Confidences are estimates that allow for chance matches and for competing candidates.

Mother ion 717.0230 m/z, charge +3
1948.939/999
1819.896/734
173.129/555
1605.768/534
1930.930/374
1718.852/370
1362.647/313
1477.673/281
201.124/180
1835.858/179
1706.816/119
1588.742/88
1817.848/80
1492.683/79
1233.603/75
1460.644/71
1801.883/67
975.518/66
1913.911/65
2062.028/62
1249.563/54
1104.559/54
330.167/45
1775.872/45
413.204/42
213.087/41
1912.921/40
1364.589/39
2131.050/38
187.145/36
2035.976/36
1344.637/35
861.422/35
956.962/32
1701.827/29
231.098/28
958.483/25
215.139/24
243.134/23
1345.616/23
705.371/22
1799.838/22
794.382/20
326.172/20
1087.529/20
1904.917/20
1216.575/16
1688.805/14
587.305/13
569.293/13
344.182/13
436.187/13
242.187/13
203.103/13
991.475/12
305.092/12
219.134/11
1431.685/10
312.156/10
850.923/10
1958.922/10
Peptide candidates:
1) SLETLKDEEENRRIC[Carbamidomethyl]GSL (near certain)
Protein match: Synaptonemal complex protein 4 (syp-4, Q9N5K3)
Order not fixed by the main ion series: N11-R12, R13-I14, C15-G16, S17-L18
Peaks accounted for:
ion	m/z
y16	1948.939
y15	1819.896
a2	173.129
y13	1605.768
b16	1930.930
y14	1718.852
y11	1362.647
y12	1477.673
b2	201.124
y13-NH3	1588.742
y10	1233.603
y12-NH3	1460.644
y15-H2O	1801.883
y8	975.518
b16-NH3	1913.911
y17	2062.028
y9	1104.559
b3	330.167
b4-H2O	413.204
internal ET-H2O	213.087
b16-H2O	1912.921
internal TL-CO	187.145
y11-H2O	1344.637
b16-H2O++	956.962
y14-NH3	1701.827
internal ET	231.098
y8-NH3	958.483
internal TL	215.139
internal LE	243.134
y11-NH3	1345.616
y6	705.371
y13-H2O++	794.382
y9-NH3	1087.529
y10-NH3	1216.575
y6-H2O++	344.182
y4	436.187
internal LK	242.187
internal ET-CO	203.103
internal C[Carbamidomethyl]GS	305.092
y2	219.134
b3-H2O	312.156
y14-H2O++	850.923

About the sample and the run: The analysed material came from Caenorhabditis elegans. Conditions of this sample: strain: syp-4::ha(ie29); gfp::cosa-1(meIs8); genotype: HA-tagged SYP-4, GFP-tagged COSA-1; material: meiotic nuclei from germline; time: young adult (48 hours after L1); medium: peptone-enriched nematode growth medium with E. coli OP50; treatment: bait: anti-HA antibody (SYP-4::HA); extract: anti-HA immunoprecipitation, in-gel digestion. Proteins were proteolysed with chymotrypsin.